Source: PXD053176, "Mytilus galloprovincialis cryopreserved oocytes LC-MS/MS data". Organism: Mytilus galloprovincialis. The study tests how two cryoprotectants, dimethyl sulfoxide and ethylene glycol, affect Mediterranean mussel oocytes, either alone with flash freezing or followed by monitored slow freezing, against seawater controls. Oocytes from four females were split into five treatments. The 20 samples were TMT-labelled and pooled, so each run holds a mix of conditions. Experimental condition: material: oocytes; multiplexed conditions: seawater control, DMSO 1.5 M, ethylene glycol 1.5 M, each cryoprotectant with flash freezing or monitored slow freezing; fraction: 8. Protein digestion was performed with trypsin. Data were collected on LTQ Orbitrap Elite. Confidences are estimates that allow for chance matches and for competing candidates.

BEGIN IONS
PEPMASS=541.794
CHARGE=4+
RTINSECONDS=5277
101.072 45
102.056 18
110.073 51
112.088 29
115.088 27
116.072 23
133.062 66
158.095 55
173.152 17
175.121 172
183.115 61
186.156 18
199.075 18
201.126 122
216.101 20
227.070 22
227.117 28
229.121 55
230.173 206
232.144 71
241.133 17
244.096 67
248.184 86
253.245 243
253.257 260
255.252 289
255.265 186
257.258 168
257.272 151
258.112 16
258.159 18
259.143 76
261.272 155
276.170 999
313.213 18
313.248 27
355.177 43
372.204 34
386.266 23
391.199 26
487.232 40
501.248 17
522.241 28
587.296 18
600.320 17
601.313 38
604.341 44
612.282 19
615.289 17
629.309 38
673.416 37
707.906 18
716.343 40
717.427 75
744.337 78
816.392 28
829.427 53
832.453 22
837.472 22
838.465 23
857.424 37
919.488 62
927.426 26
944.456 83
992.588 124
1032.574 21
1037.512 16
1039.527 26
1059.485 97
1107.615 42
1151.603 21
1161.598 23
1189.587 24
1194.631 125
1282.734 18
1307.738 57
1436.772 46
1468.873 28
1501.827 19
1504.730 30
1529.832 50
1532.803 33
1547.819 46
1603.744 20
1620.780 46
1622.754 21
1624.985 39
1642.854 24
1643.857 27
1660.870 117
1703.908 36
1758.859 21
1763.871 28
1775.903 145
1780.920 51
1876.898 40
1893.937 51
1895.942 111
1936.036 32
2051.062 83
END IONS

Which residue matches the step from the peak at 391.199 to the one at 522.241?
The difference is 131.042, which corresponds to methionine (M), residue mass 131.040.

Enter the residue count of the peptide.
The peptide has 16 residues.

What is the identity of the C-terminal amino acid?
Arginine, R.

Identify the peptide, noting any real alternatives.
LDQSRQELSDLK[+229.1629]MDTR
Est. probability: 90%
Lower-ranked matches: nothing close

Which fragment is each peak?
101.07 imm Q | 102.06 imm E | 112.09 imm R-NH3 | 158.10 y1-NH3 | 175.12 y1 | 201.13 a2 | 229.12 b2 | 230.17 whole tag | 258.16 y2-H2O | 259.14 y2-NH3 | 276.17 y2 | 372.20 internal-QSR | 391.20 y3 | 487.23 internal-DQSR | 501.25 internal-SRQE | 522.24 y4 | 600.32 b5 | 604.34 internal-K[+229.1629]MD | 673.42 internal-SDLK[+229.1629] | 717.43 internal-DLK[+229.1629]M | 829.43 a7 | 857.42 b7 | 992.59 y6 | 1039.53 b9-H2O | 1107.62 y7 | 1307.74 y9 | 1436.77 y10 | 1547.82 y11-NH3 | 1703.91 y12-NH3 | 1936.04 y14 | 2051.06 y15

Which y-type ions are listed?
y1, y2, y3, y4, y6, y7, y9, y10, y14 and y15.

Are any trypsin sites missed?
2 left uncut: after R5 and K12.

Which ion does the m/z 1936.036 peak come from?
The peak at m/z 1936.036 belongs to y14, i.e. the last 14 residues (QSRQELSDLKMDTR), charge 1+.